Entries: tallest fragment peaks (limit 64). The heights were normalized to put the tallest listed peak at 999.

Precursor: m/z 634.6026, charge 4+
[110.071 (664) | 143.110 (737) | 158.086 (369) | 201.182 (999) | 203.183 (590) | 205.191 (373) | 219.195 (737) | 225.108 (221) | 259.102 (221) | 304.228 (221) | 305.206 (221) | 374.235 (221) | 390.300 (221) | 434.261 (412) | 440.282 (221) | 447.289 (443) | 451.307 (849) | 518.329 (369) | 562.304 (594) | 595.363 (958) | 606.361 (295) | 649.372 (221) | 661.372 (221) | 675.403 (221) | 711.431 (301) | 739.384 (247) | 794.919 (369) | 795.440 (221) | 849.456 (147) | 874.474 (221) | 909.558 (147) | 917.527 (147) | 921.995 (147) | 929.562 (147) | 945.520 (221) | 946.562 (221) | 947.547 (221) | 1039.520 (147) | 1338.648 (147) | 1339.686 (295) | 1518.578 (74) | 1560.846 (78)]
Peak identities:
y1 451.31
y3 595.36
b1 434.26
b2 562.30
b3 675.40
b5 874.47
b6 945.52
b9 1338.65
b11 2+ 794.92
y7-H2O 929.56
y15-H2O 2+ 922.00
a6 917.53
imm. H 110.07
Possible peptides:
  [iTRAQ8plex]-EQLAQAMFDHIPVGVGSK[iTRAQ8plex]: 0.90
Elemental formula: C99[13C]14H183N29[15N]2O32S
Calculated mass: 2534.3777 Da
Precursor mass error: +1.4 ppm
Matched intensity: 36%
Bond coverage: 9 of 17
Source protein: RNA-splicing ligase RtcB homolog (RTCB, Q9Y3I0)
Organism: Homo sapiens
Neutral mass: 2534.381 Da

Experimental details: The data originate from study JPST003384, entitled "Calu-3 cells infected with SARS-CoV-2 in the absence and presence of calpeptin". Organism of origin: Homo sapiens. Experimental condition: strain: Calu-3; material: cells. Proteins were cut into peptides with trypsin. Run on TripleTOF 5600.